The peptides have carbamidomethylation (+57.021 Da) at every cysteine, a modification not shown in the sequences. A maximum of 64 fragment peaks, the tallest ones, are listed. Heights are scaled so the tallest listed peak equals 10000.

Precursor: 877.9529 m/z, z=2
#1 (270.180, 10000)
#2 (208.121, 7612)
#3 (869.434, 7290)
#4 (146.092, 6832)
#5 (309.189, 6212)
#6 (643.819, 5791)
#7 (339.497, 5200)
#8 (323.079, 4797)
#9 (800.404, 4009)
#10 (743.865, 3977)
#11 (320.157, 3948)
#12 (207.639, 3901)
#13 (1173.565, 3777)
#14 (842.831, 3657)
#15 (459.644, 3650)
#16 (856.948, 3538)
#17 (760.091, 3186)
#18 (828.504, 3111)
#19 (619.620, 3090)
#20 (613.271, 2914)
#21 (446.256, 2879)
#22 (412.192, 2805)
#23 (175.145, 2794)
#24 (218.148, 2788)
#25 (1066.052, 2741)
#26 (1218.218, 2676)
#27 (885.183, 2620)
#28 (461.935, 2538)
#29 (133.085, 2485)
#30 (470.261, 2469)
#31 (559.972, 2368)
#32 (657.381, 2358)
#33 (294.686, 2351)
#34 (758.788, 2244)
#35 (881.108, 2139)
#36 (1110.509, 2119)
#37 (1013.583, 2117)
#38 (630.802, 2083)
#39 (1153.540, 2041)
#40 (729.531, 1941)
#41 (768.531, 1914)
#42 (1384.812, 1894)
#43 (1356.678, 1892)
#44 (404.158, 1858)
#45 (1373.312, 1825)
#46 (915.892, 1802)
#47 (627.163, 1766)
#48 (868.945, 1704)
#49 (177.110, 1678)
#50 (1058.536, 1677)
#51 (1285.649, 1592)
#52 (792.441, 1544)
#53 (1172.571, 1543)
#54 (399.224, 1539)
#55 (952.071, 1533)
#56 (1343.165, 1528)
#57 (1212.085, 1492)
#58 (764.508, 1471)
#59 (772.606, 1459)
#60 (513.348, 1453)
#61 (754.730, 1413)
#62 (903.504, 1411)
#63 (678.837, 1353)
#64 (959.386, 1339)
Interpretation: no reliable match

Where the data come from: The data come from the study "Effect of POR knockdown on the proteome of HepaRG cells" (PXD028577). Sample source (organism): Homo sapiens. Experimental condition: strain: HepaRG; material: differentiated HepaRG cells. The digest was prepared with trypsin. Instrument for these spectra: 6550 iFunnel Q-TOF LC/MS.